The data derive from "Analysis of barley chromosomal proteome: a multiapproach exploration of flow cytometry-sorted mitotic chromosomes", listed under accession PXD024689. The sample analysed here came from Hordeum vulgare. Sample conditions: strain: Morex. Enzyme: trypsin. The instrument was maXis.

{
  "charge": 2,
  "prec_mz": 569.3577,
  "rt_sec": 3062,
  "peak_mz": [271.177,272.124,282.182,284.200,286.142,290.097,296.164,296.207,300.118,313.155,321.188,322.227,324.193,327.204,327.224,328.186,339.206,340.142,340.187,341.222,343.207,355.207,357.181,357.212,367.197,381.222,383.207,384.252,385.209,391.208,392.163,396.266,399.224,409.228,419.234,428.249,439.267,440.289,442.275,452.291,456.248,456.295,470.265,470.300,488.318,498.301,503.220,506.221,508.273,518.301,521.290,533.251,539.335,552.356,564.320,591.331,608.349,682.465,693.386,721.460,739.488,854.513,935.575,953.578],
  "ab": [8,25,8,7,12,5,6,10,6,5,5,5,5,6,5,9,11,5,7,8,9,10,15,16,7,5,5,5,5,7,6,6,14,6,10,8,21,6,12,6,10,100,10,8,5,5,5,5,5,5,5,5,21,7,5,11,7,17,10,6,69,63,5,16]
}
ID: ALVDGIIPAIR [secure]
Monoisotopic mass: 1136.6917 Da
Mass error: +8.0 ppm
Intensity explained: 54%
Bonds covered: 5 of 10
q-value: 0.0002
Precursor neutral mass: 1136.701 Da
Residues whose order the peaks leave open: A1-L2, P8-R11
Annotated peaks: 456.295 y4, 682.465 y6, 739.488 y7, 854.513 y8, 953.578 y9, 284.200 b3, 399.224 b4, 456.248 b5, 271.177 y2-NH3, 439.267 y4-NH3, 552.356 y5-NH3, 935.575 y9-H2O, 272.124 internal VDG, 282.182 internal IPA, 286.142 internal DGI, 328.186 internal LVD, 385.209 internal LVDG